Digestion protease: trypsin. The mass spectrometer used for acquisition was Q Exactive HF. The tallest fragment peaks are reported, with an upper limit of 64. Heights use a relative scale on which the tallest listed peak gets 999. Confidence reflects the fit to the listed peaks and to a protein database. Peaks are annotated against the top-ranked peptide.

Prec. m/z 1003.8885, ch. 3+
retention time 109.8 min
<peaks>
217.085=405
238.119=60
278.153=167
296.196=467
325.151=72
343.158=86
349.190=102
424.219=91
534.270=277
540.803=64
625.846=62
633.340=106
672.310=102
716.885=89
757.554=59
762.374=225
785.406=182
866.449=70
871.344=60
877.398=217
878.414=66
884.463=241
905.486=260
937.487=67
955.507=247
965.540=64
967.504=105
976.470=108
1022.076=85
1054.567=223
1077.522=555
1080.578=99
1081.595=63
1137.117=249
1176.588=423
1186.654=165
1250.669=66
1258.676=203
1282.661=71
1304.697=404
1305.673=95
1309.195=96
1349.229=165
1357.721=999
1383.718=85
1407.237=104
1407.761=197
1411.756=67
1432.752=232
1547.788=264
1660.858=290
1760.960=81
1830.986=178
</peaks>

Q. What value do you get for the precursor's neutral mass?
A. Result 3008.644 Da; calc: (m/z − 1.00728) × 3.

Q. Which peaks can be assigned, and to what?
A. 278.153 -> y2 | 296.196 -> b3 | 325.151 -> internal EVN-H2O | 343.158 -> internal EVN | 349.190 -> y3 | 534.270 -> y5 | 633.340 -> y6 | 716.885 -> y13++ | 762.374 -> y7 | 877.398 -> y8 | 905.486 -> y26+++ | 965.540 -> y18++ | 967.504 -> b10 | 976.470 -> y9 | 1022.076 -> y19++ | 1077.522 -> y10 | 1080.578 -> b11 | 1137.117 -> y21++ | 1176.588 -> y11 | 1186.654 -> y22++ | 1250.669 -> b13 | 1258.676 -> y24++ | 1304.697 -> y12 | 1309.195 -> y25++ | 1349.229 -> y26-NH3++ | 1357.721 -> y26++ | 1407.237 -> y27++ | 1432.752 -> y13 | 1547.788 -> y14 | 1660.858 -> y15 | 1830.986 -> y17

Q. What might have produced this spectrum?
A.
#1 VPVPTGSVTELVAVLDKKVTVDEVNAAMK (confidence 99%)